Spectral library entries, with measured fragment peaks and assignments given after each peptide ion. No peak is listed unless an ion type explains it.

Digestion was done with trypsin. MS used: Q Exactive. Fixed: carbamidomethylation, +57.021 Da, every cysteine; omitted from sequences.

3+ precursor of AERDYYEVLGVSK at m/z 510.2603
-----
129.103	0.352 y1-H2O
130.087	0.140 y1-NH3
136.076	0.606 Imm-Y
143.118	0.025 internal LG-CO
147.113	0.248 y1
157.097	0.030 internal GV
171.113	0.054 internal LG
173.092	0.020 a2
185.165	0.081 internal VL-CO
187.108	0.132 y4-NH3 2+
201.124	0.043 internal EV-CO
213.160	0.055 internal VL
216.135	0.111 y2-H2O
229.119	0.026 internal EV
234.145	0.428 y2
265.118	0.017 internal YE-CO
270.181	0.078 internal VLG
293.113	0.021 internal YE
333.213	0.049 y3
357.214	0.017 y7-H2O 2+
390.235	0.434 y4
399.224	0.094 internal EVLG
472.216	0.267 b4
503.319	0.401 y5
570.267	0.021 b9 2+
602.387	0.217 y6
607.284	0.407 a5
618.253	0.016 b5-NH3
635.280	0.430 b5
713.423	0.080 y7-H2O
731.432	0.130 y7
770.347	0.769 a6
798.343	0.330 b6
899.389	0.324 a7
927.384	1.000 b7
998.460	0.071 a8
1026.453	0.160 b8
-----
Match probability: 0.99

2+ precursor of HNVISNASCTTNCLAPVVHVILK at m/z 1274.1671
-----
197.127	0.073 internal PV
209.140	0.078 internal VH-CO
214.119	0.035 internal NV
235.082	0.080 b2-NH3
237.135	0.123 internal VH
252.109	0.683 b2
260.197	0.068 y2
296.198	0.027 internal PVV
323.183	0.036 a3
327.203	0.030 internal NVI
333.167	0.484 b3-H2O
336.203	0.062 internal VVH
350.218	0.063 internal HVI
351.177	0.704 b3
373.281	0.125 y3
433.257	0.135 internal PVVH
436.266	0.043 a4
449.287	0.038 internal VHVI
463.304	0.056 internal HVIL
464.262	0.471 b4
472.351	0.091 y4
532.325	0.180 internal PVVHV
533.284	0.073 b5-H2O
551.293	0.104 b5
609.409	0.293 y5
645.408	0.204 internal PVVHVI
647.329	0.037 b6-H2O
665.337	0.123 b6
708.377	0.042 a7
708.477	0.202 y6
719.348	0.044 b7-NH3
730.308	0.059 b13 2+
736.373	0.234 b7
823.407	0.061 b8
904.601	0.709 y8
975.635	0.273 y9
983.435	0.090 b9
1088.722	0.047 y10
1265.653	0.055 prec-NH3 2+
1362.784	0.060 y12
1363.798	0.061 y12 isotope
1463.842	0.086 y13
1564.890	0.053 y14
1572.687	0.255 b14
1625.720	0.051 b15-H2O
1626.691	0.232 b15-NH3
1643.724	1.000 b15
1724.905	0.062 y15
1725.896	0.084 y15 isotope
1794.919	0.056 y16-NH3
1811.948	0.447 y16
1882.973	0.082 y17
1997.021	0.325 y18
2066.049	0.055 y19-H2O
2075.966	0.743 b19
2147.042	0.118 a20
2175.030	0.332 b20
2197.134	0.202 y20
2288.127	0.334 b21
-----
Match probability: 0.99

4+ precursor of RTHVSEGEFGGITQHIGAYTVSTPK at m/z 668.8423
-----
244.165	0.353 y2
274.104	0.069 internal SEG
282.157	0.093 b5-H2O 2+
291.162	0.082 b5 2+
355.684	0.081 b6 2+
395.215	0.395 b3
466.290	0.153 a4
494.284	0.247 b4
522.250	0.095 b9 2+
581.316	0.090 b5
587.320	0.080 y11 2+
686.343	0.053 b13 2+
710.360	0.152 b6
750.357	0.071 b14 2+
767.375	0.407 b7
868.428	0.342 a8
896.423	1.000 b8
923.486	0.642 y9
1036.566	0.315 y10
1157.531	0.083 b11
1173.625	0.190 y11
1199.603	0.053 y23-NH3 2+
1629.854	0.215 y16
-----
Match probability: 0.99